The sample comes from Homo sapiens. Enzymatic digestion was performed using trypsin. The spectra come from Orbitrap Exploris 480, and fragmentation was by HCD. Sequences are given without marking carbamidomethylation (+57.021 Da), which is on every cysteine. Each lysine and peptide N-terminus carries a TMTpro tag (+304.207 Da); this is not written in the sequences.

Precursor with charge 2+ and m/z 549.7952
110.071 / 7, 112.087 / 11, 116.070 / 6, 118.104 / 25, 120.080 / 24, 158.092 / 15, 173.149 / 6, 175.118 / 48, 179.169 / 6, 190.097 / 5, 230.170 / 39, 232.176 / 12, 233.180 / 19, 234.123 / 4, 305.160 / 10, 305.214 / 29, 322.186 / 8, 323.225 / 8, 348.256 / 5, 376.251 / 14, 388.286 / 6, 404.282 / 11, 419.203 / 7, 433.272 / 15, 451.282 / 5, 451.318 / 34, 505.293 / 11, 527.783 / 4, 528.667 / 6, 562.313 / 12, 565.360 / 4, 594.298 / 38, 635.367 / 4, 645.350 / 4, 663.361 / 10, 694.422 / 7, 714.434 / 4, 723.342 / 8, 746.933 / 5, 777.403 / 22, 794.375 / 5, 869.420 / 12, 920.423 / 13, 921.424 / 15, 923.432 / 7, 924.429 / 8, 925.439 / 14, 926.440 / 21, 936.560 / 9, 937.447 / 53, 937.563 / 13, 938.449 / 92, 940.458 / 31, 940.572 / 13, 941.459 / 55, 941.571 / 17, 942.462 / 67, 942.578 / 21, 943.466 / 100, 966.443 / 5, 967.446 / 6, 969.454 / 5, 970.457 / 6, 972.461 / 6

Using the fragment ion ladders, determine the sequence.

Precursor neutral mass is 1097.576 Da (m/z 549.7952, charge state 2+).

Series: y; read from: C-terminus; start: water plus a proton (19.018):
y1 175.118: +156.100 = R
y2 322.186: +147.068 = F
y? 594.298: +272.112 = unidentified residues
y? 723.342: +129.044 = E
MH+ minus the last y ion: 375.24 = A with the terminal +304.21

The b series goes from the N-terminus, and its starting value is a proton (1.007):
b1 376.251: +375.244 = A with the terminal +304.21
b2 505.293: +129.042 = E
b3 562.313: +57.020 = G
b4 663.361: +101.048 = T
b5 777.403: +114.042 = N
Going from the last b ion to the whole peptide (MH+ minus water): 303.17 = a gap that could be F + R

Result: AEGTNFR, 1097.579 Da (calculated).

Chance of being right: 99%
Interpreted peaks:
112.09 → imm R-NH3
120.08 → imm F
158.09 → y1-NH3
175.12 → y1
305.16 → y2-NH3
305.21 → whole tag
322.19 → y2
348.26 → a1
376.25 → b1
419.20 → y3-NH3
505.29 → b2
562.31 → b3
594.30 → y5
635.37 → a4
645.35 → b4-H2O
663.36 → b4
723.34 → y6
777.40 → b5